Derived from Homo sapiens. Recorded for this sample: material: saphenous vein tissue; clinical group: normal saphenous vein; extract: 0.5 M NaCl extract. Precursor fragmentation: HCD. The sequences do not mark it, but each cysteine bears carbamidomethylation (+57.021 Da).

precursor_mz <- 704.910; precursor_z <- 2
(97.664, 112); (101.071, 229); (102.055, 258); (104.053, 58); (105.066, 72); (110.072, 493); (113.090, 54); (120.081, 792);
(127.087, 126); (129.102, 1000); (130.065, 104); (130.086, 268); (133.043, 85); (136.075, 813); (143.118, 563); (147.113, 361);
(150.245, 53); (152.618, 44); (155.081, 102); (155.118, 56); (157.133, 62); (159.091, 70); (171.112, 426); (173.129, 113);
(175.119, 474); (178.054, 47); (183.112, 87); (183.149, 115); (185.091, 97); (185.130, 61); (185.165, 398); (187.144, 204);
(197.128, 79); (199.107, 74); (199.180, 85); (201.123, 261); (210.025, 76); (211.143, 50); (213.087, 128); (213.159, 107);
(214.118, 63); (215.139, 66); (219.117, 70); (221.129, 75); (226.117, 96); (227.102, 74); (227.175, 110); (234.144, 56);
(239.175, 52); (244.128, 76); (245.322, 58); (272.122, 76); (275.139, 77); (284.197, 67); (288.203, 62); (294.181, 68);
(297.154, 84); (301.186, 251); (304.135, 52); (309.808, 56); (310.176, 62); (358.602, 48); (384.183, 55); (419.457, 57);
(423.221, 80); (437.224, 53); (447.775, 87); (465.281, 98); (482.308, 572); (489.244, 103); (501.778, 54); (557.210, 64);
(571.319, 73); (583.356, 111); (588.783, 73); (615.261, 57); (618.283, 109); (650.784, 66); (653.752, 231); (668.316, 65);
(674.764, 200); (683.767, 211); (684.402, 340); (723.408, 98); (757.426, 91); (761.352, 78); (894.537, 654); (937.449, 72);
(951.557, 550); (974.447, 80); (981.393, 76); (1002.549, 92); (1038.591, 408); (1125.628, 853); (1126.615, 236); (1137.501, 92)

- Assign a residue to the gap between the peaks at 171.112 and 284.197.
  Measured gap 113.085 versus residue mass 113.084: a match to leucine or isoleucine (L/I).

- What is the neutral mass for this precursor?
  By the relation M = (m/z − 1.00728) × 2, M is 1407.805 Da.

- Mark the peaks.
  175.119,y1
288.203,y2
482.308,y4
583.356,y5
684.402,y6
894.537,y8
447.775,y8++
951.557,y9
1038.591,y10
1125.628,y11
171.112,b2
284.197,b3
465.281,y4-NH3
143.118,a2

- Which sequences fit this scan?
  GIISSGPITTPPLR, 99%

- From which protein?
  Target of Nesh-SH3 (ABI3BP, Q7Z7G0), residues 727 to 740.

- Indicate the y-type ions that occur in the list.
  y1, y2, y4, y5, y6, y8, y9, y10 and y11.